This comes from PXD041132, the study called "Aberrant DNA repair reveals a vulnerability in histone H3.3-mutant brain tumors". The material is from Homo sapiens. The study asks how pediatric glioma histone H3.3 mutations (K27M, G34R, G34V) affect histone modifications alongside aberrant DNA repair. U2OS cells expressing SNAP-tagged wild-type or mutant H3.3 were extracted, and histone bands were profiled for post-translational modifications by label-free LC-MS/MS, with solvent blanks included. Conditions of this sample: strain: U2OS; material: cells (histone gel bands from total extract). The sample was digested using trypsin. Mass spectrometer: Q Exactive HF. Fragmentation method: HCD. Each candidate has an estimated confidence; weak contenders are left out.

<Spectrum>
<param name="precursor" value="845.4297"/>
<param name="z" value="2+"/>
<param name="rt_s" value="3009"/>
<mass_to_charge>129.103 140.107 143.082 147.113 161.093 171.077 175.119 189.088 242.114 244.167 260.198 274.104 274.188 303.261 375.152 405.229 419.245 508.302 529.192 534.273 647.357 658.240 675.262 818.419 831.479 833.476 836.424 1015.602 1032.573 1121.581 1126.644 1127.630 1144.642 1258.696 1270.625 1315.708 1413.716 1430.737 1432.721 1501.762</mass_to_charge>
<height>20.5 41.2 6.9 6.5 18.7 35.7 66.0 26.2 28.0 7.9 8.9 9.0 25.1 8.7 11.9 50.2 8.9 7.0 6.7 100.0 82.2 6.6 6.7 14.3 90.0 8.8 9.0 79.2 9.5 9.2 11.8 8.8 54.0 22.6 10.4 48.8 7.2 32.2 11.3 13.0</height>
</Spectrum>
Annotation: 175.119 y1 +R | 274.188 y2 +V | 405.229 y3 +M | 534.273 y4 +E | 647.357 y5 +I | 831.479 y6 +K(prop) | 1015.602 y7 +K(prop) | 508.302 y7++ | 1144.642 y8 +E | 1258.696 y9 +N | 1315.708 y10 +G | 1430.737 y11 +D | 1501.762 y12 +A | 189.088 b2 +TS | 375.152 b4 +AD | 675.262 b7 +GNE | 1413.716 y11-NH3 | 171.077 b2-H2O | 242.114 b3-H2O | 529.192 b6-NH3 | 658.240 b7-NH3 | 161.093 a2 | 836.424 precursor-H2O++ | 274.104 int SAD
Best candidate: TSADGNEK(prop)K(prop)IEMVR
Probability: 90%
Modified residues: propionylation on K8 and propionylation on K9; Monoisotopic mass: 1688.8403 Da; Error: +2.7 ppm; From protein: 14-3-3 protein gamma (YWHAG, P61981); Position in protein: 70-83; Precursor neutral mass: 1688.845 Da; Order taken from the database: T1-S2